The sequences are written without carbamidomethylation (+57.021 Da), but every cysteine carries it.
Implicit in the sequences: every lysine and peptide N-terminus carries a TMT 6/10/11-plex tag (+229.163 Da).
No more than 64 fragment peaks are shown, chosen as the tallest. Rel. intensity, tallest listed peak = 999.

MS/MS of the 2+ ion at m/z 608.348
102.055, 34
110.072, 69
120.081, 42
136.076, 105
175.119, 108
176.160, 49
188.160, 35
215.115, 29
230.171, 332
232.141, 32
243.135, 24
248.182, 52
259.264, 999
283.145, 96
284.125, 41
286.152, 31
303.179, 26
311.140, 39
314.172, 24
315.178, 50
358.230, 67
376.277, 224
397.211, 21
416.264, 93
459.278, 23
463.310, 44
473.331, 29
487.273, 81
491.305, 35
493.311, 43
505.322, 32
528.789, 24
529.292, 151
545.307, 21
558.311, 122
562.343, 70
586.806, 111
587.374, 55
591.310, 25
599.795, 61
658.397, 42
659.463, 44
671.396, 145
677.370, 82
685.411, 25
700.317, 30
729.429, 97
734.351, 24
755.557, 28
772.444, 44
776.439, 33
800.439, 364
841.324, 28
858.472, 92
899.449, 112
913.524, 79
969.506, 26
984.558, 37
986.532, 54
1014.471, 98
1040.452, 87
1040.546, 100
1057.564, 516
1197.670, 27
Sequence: QEALEIAGR [secure]
Modified residues: only the fixed ones; Intensity explained: 33%; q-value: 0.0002; Source protein: Translation initiation factor IF-3 (infC, P55872); Protein positions: 33-41; Species: Bacillus subtilis; Neutral mass: 1214.681 Da
Assignments:
102.055  immonium E
175.119  y1
215.115  y2-NH3
230.171  whole tag
232.141  y2
286.152  y3-NH3
303.179  y3
314.172  internal EAL
358.230  b1
416.264  y4
459.278  a2
487.273  b2
545.307  y5
558.311  b3
658.397  y6
671.396  b4
729.429  y7
772.444  a5
800.439  b5
858.472  y8
913.524  b6
984.558  b7

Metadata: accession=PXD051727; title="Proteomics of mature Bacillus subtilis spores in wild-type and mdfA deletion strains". Sample source (organism): Bacillus subtilis PY79. Experimental condition: strain: PY79; material: mature spores; extract: high pH reversed-phase peptide fraction; fraction: 1. Protein cleavage by trypsin. Which instrument? Orbitrap Fusion.